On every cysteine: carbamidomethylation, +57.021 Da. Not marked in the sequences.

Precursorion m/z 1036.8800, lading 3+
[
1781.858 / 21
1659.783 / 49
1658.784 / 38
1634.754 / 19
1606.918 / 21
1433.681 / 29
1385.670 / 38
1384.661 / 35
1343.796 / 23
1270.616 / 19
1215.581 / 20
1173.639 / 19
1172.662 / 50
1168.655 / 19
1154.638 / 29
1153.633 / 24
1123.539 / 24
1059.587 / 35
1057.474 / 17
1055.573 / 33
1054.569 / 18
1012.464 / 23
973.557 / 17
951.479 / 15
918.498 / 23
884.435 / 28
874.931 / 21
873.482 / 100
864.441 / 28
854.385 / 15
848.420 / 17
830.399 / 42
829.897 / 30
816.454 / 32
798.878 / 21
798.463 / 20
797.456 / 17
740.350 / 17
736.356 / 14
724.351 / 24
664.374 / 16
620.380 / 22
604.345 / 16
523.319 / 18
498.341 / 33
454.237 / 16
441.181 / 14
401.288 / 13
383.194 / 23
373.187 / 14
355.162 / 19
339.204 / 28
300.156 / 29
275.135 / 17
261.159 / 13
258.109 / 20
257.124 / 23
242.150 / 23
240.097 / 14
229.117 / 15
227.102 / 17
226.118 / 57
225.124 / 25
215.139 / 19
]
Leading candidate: LTIGELHCAQFNPDVAAVLSVGGTAADLIR
Posterior probability: 90%
Mods: only the fixed ones | Elemental formula: C136H222N38O43S | Theoretical neutral mass: 3107.6074 Da | Mass error: +3.5 ppm | Intensity explained: 34% | Backbone bonds with an ion: 11 of 29 | Precursor neutral mass: 3107.618 Da
Peak labels:
215.14	b2
242.15	VAA internal
258.11	AAD internal
300.16	IGE internal
383.19	PDVA internal
401.29	y3
798.88	b14^2
816.45	y8
848.42	b15^2
873.48	y9
874.93	b16-18^2
1059.59	y11
1123.54	b10
1154.64	y12-18
1172.66	y12
1270.62	b11
1384.66	b12
1385.67	b12 isotope

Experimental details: Proteolysis was carried out with trypsin. Fragmentation mode: HCD.